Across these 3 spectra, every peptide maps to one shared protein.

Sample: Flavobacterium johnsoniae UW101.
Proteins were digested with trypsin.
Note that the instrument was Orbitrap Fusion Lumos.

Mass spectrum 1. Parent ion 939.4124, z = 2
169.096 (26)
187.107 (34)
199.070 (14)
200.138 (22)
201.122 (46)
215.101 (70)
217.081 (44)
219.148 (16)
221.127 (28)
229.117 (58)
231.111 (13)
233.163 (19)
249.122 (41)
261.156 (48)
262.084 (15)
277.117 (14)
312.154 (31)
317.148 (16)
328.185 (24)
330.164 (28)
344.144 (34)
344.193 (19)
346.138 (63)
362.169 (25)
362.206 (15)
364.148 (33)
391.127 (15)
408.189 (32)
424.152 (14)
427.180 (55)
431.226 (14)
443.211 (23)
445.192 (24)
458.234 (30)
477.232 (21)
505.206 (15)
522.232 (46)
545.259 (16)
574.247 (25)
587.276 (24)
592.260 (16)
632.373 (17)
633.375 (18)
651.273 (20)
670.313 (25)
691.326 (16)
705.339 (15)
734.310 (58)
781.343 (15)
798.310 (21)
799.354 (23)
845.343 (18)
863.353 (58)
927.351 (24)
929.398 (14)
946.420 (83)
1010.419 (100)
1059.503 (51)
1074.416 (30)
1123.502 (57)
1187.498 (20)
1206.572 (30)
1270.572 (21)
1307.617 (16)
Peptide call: VDLDTFLFEM[Oxidation]ENM[Oxidation]NK (confidence 99%)
Fragment ions:
m/z 261.156: y2+ +NK
m/z 408.189: y3+ +M[Oxidation]
m/z 522.232: y4+ +N
m/z 651.273: y5+ +E
m/z 798.310: y6+ +M[Oxidation]
m/z 927.351: y7+ +E
m/z 1074.416: y8+ +F
m/z 1187.498: y9+ +L
m/z 215.101: b2+ +VD
m/z 328.185: b3+ +L
m/z 443.211: b4+ +D
m/z 691.326: b6+ +TF
m/z 344.193: y3-CH4SO+
m/z 458.234: y4-CH4SO+
m/z 505.206: y4-NH3+
m/z 587.276: y5-CH4SO+
m/z 734.310: y6-CH4SO+
m/z 863.353: y7-CH4SO+
m/z 1010.419: y8-CH4SO+
m/z 1123.502: y9-CH4SO+
m/z 1270.572: y10-CH4SO+
m/z 187.107: a2+
m/z 312.154: int. LDT-H2O
m/z 330.164: int. LDT
m/z 344.144: int. DLD
m/z 346.138: int. DTF-H2O
m/z 362.206: int. TFL
m/z 364.148: int. DTF
m/z 391.127: int. M[Oxidation]EN
m/z 424.152: int. FEM[Oxidation]
m/z 445.192: int. DLDT
m/z 477.232: int. LDTF

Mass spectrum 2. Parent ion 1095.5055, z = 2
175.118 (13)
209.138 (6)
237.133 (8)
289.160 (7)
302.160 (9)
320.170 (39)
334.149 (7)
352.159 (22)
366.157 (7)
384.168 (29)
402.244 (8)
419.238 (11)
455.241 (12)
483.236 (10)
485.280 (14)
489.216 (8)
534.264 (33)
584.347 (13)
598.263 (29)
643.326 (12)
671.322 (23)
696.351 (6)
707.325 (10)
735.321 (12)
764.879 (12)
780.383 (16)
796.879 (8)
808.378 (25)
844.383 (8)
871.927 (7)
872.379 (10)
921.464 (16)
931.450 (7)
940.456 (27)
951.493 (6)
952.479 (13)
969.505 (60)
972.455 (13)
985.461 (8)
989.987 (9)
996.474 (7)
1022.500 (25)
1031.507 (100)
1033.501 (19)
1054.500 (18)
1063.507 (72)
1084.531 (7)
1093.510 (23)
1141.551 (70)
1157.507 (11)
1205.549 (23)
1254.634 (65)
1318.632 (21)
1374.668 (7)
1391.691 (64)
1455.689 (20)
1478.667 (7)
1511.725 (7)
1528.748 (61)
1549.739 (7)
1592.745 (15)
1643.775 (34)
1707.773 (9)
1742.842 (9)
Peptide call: M[Oxidation]VHVDHHLGDQQEVM[Oxidation]LNR (confidence 99%)
Fragment ions:
m/z 175.118: y1+ +R
m/z 289.160: y2+ +N
m/z 402.244: y3+ +L
m/z 1033.501: y8+
m/z 1205.549: y10+ +GD
m/z 1318.632: y11+ +L
m/z 1455.689: y12+ +H
m/z 1592.745: y13+ +H
m/z 796.879: y13++
m/z 1707.773: y14+ +D
m/z 972.455: y16++ +HV
m/z 384.168: b3+ +M[Oxidation]VH
m/z 483.236: b4+ +V
m/z 598.263: b5+ +D
m/z 735.321: b6+ +H
m/z 872.379: b7+ +H
m/z 985.461: b8+ +L
m/z 1157.507: b10+ +GD
m/z 485.280: y4-CH4SO+
m/z 584.347: y5-CH4SO+
m/z 969.505: y8-CH4SO+
m/z 1084.531: y9-CH4SO+
m/z 1141.551: y10-CH4SO+
m/z 1254.634: y11-CH4SO+
m/z 1391.691: y12-CH4SO+
m/z 1528.748: y13-CH4SO+
m/z 764.879: y13-CH4SO++
m/z 1643.775: y14-CH4SO+
m/z 1742.842: y15-CH4SO+
m/z 940.456: y16-CH4SO++
m/z 320.170: b3-CH4SO+
m/z 366.157: b3-H2O+
m/z 419.238: b4-CH4SO+
m/z 534.264: b5-CH4SO+
m/z 671.322: b6-CH4SO+
m/z 808.378: b7-CH4SO+
m/z 921.464: b8-CH4SO+
m/z 1093.510: b10-CH4SO+
m/z 1478.667: b13-CH4SO+
m/z 455.241: a4+
m/z 707.325: a6+
m/z 844.383: a7+
m/z 1063.507: precursor-CH4SO++
m/z 352.159: int. HVD
m/z 489.216: int. HVDH

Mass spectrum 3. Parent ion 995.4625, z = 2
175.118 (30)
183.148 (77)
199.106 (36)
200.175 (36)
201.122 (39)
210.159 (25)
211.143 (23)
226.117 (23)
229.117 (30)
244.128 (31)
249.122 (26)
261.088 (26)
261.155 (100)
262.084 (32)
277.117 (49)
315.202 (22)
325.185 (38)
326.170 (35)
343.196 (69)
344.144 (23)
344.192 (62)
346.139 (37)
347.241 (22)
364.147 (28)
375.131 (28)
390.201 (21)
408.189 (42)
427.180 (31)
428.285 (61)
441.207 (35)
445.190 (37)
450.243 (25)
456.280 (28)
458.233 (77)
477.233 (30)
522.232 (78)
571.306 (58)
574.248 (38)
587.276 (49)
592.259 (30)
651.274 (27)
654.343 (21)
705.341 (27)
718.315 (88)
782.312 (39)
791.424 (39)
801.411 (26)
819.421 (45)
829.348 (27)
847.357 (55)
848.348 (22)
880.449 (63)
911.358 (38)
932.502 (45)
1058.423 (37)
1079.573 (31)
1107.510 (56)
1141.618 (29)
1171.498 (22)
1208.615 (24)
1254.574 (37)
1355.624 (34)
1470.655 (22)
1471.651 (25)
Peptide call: KVDLDTFLFEMENM[Oxidation]NK (confidence 99%)
Fragment ions:
m/z 261.155: y2+ +NK
m/z 408.189: y3+ +M[Oxidation]
m/z 522.232: y4+ +N
m/z 651.274: y5+ +E
m/z 782.312: y6+ +M
m/z 911.358: y7+ +E
m/z 1058.423: y8+ +F
m/z 1171.498: y9+ +L
m/z 343.196: b3+ +KVD
m/z 456.280: b4+ +L
m/z 571.306: b5+ +D
m/z 819.421: b7+ +TF
m/z 932.502: b8+ +L
m/z 1079.573: b9+ +F
m/z 1208.615: b10+ +E
m/z 244.128: y2-NH3+
m/z 344.192: y3-CH4SO+
m/z 458.233: y4-CH4SO+
m/z 587.276: y5-CH4SO+
m/z 718.315: y6-CH4SO+
m/z 847.357: y7-CH4SO+
m/z 1107.510: y9-CH4SO+
m/z 1254.574: y10-CH4SO+
m/z 1355.624: y11-CH4SO+
m/z 1470.655: y12-CH4SO+
m/z 210.159: b2-H2O+
m/z 211.143: b2-NH3+
m/z 325.185: b3-H2O+
m/z 326.170: b3-NH3+
m/z 654.343: b6-H2O+
m/z 801.411: b7-H2O+
m/z 200.175: a2+
m/z 315.202: a3+
m/z 428.285: a4+
m/z 791.424: a7+
m/z 344.144: int. DLD
m/z 346.139: int. DTF-H2O
m/z 364.147: int. DTF
m/z 375.131: int. MEN
m/z 390.201: int. LFE
m/z 445.190: int. DLDT
m/z 477.233: int. LDTF
m/z 1471.651: y12-CH4SO+ M+1

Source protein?
Co-chaperone DjlA N-terminal domain-containing protein (Fjoh_0532, A5FMJ4).

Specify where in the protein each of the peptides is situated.
MVHVDHHLGDQQEVMLNR (85-102), KVDLDTFLFEMENMNK (128-143), VDLDTFLFEMENMNK (129-143).

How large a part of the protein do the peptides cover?
24% coverage, from 34 of 143 residues.